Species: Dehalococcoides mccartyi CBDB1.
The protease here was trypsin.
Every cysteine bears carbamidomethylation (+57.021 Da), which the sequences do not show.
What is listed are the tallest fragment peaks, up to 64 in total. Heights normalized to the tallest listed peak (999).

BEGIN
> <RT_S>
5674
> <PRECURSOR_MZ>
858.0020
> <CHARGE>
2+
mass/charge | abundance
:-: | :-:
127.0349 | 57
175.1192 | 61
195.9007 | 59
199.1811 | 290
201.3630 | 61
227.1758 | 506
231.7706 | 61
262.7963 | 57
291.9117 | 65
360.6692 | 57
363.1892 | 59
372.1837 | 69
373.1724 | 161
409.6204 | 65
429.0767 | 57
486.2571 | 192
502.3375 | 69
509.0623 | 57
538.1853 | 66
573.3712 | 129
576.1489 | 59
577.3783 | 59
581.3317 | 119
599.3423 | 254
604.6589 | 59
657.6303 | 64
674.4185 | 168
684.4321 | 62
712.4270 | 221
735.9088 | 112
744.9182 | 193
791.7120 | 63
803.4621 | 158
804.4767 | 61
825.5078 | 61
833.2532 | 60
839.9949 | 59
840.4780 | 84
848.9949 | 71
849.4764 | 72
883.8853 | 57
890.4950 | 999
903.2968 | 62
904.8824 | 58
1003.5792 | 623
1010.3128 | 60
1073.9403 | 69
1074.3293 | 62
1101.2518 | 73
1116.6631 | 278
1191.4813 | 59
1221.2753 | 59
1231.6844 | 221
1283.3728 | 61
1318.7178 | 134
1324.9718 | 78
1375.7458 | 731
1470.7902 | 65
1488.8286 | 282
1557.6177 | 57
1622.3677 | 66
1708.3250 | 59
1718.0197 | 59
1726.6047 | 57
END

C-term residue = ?
R (arginine).

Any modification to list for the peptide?
No, nothing to report.

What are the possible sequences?
ILIGSDLLSETATLLR, probability 99%

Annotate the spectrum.
y1 175.12
a2 199.18
b2 227.18
internal IGSD 373.17
y4 502.34
y5 573.37
b6-H2O 581.33
b6 599.34
y6 674.42
a7 684.43
b7 712.43
y14-H2O++ 735.91
y14++ 744.92
y7 803.46
b8 825.51
p-H2O++ 848.99
y8 890.50
y9 1003.58
y10 1116.66
y11 1231.68
y12 1318.72
y13 1375.75
y14 1488.83

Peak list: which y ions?
y1, y4, y5, y6, y7, y8, y9, y10, y11, y12, y13 and y14.